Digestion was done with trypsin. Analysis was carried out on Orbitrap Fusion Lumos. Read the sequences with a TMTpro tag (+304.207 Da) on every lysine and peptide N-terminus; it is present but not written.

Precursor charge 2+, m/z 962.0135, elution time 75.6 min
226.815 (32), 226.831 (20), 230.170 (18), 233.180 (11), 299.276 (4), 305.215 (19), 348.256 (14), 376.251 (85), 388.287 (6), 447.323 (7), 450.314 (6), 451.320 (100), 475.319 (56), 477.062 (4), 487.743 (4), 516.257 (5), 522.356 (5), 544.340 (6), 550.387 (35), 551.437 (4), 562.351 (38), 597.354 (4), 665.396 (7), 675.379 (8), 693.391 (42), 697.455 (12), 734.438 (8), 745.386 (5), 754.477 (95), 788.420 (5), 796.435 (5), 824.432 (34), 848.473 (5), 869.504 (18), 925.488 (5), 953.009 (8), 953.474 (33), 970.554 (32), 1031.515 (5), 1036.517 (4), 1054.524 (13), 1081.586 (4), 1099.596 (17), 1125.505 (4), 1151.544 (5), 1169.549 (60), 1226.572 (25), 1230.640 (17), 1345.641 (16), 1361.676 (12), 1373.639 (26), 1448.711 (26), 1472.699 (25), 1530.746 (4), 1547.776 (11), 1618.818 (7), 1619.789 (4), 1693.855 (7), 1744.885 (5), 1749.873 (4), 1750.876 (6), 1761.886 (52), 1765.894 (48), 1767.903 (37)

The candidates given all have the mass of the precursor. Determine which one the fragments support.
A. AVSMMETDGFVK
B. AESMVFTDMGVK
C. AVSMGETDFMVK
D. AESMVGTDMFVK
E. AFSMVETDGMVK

Option A: AVSMMETDGFVK. Matches among the b and y ions: 22 for A, 6 for B, 12 for C, 8 for D and 6 for E.

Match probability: 99%
Peak annotations: 451.320 y(1), 754.477 y(4), 376.251 b(1), 1169.549 b(8), 475.319 b(2), 693.391 b(4), 562.351 b(3), 550.387 y(2), 824.432 b(5), 953.474 b(6), 970.554 y(6), 1448.711 y(10), 1373.639 b(10), 1226.572 b(9), 1472.699 b(11), 305.215 tag ion, 869.504 y(5), 1230.640 y(8), 1099.596 y(7), 1345.641 a(10), 348.256 a(1), 1054.524 b(7), 697.455 y(3), 1361.676 y(9), 1547.776 y(11), 953.009 prec-H2O^2, 675.379 b(4)-H2O, 665.396 a(4), 447.323 a(2), 544.340 b(3)-H2O, 1151.544 b(8)-H2O, 796.435 a(5), 1530.746 y(11)-NH3, 1036.517 b(7)-H2O, 1081.586 y(7)-H2O